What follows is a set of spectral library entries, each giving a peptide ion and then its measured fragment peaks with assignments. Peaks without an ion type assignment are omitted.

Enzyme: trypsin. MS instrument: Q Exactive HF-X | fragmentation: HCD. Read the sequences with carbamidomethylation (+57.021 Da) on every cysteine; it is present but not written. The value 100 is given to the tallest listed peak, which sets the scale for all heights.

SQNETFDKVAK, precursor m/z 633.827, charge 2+
(102.056, 7) = imm E | (129.104, 100) = y1-H2O | (130.088, 30) = y1-NH3 | (147.115, 67) = y1
(199.074, 15) = b2-NH3 | (216.101, 96) = b2 | (218.153, 31) = y2 | (244.095, 10) = internal-NE
(317.220, 9) = y3 | (330.144, 9) = b3 | (445.319, 13) = y4 | (459.189, 10) = b4
(517.768, 7) = y9-NH3++ | (526.279, 17) = y9++ | (560.343, 11) = y5 | (581.799, 16) = y10-NH3++
(707.419, 16) = y6 | (808.468, 37) = y7 | (937.509, 19) = y8 | (1034.534, 13) = y9-NH3
(1049.494, 9) = b9 | (1051.554, 69) = y9 | (1120.536, 10) = b10
Estimated probability: 0.99